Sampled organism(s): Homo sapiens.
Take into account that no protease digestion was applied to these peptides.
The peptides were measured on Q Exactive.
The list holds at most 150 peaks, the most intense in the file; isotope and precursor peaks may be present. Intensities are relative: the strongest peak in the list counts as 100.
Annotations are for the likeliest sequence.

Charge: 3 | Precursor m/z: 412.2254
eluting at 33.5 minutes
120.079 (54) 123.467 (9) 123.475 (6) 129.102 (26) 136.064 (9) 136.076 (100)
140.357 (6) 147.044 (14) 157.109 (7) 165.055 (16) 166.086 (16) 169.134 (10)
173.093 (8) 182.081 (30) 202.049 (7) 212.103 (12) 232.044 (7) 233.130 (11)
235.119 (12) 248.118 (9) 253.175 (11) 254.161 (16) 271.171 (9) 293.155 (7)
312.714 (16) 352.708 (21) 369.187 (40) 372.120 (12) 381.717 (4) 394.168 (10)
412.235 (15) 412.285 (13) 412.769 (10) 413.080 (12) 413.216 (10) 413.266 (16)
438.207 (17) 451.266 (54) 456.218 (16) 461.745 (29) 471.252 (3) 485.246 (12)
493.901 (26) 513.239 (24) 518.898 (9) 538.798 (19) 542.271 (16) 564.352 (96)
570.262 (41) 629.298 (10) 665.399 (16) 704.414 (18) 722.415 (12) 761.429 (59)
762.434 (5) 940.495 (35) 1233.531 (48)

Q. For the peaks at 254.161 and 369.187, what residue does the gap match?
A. Gap 115.026: aspartate (D), residue mass 115.027.

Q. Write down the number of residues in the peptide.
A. It contains 11 residues.

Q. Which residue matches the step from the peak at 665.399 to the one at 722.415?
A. That is a gap of 57.016, so it matches glycine (G) (residue mass 57.021).

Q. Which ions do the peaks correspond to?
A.
  182.081 y1
  451.266 y3
  564.352 y4
  665.399 y5
  722.415 y6
  254.161 b2
  369.187 b3
  456.218 b4
  513.239 b5
  570.262 b6
  940.495 b9
  704.414 y6-H2O
  352.708 y6-H2O++
  761.429 y7-H2O
  381.717 y7-NH3++
  438.207 b4-H2O
  248.118 b5-H2O++
  461.745 b9-H2O++
  485.246 a5
  542.271 a6
  136.076 immonium Y
  762.434 y7-H2O M+1

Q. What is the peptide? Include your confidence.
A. RPDSGGTLRIY 99%

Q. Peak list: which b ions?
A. b2, b3, b4, b5, b6 and b9.

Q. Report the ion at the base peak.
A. m/z 136.076: immonium Y, the immonium ion of tyrosine.